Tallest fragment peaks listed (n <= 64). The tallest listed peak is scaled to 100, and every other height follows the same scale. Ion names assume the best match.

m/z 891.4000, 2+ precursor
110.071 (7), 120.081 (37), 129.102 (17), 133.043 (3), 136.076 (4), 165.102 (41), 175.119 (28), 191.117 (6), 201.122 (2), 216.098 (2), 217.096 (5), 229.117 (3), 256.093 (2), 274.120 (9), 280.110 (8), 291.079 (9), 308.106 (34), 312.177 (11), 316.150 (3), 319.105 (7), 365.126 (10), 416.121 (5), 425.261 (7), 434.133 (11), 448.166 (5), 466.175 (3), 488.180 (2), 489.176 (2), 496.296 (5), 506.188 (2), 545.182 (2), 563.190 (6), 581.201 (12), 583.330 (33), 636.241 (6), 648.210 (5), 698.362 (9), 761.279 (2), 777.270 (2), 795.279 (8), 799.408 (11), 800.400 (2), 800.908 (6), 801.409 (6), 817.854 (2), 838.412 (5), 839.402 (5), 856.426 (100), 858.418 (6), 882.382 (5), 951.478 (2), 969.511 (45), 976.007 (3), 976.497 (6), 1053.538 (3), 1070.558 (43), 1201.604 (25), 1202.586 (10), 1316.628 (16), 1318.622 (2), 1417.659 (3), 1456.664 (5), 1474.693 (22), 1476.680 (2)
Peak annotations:
| m/z | ion |
|---|---|
| 175.119 | y1 |
| 312.177 | y2 |
| 425.261 | y3 |
| 496.296 | y4 |
| 583.330 | y5 |
| 698.362 | y6 |
| 799.408 | y7 |
| 856.426 | y8 |
| 969.511 | y9 |
| 1070.558 | y10 |
| 1201.604 | y11 |
| 1316.628 | y12 |
| 1417.659 | y13 |
| 1474.693 | y14 |
| 308.106 | b2 |
| 365.126 | b3 |
| 466.175 | b4 |
| 581.201 | b5 |
| 838.412 | y8-H2O |
| 839.402 | y8-NH3 |
| 1053.538 | y10-NH3 |
| 448.166 | b4-H2O |
| 563.190 | b5-H2O |
| 795.279 | b7-H2O |
| 280.110 | a2 |
| 319.105 | internal C[Carbamidomethyl]GT |
| 434.133 | internal C[Carbamidomethyl]GTD |
| 110.071 | imm. H |
| 120.081 | imm. F |
| 133.043 | imm. C(cam) |
Best candidate: FC[Carbamidomethyl]GTDMTIGTDSALHR
Assignment confidence: very high
Competing matches: none
Modified residues: carbamidomethylation on C2
Theoretical neutral mass: 1780.7873 Da
Cleavages seen: 14 of 15
Order not shown by the fragments: F1-C2

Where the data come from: Species sampled: Homo sapiens. Recorded for this sample: material: ejaculated spermatozoa. MS/MS fragmentation: HCD.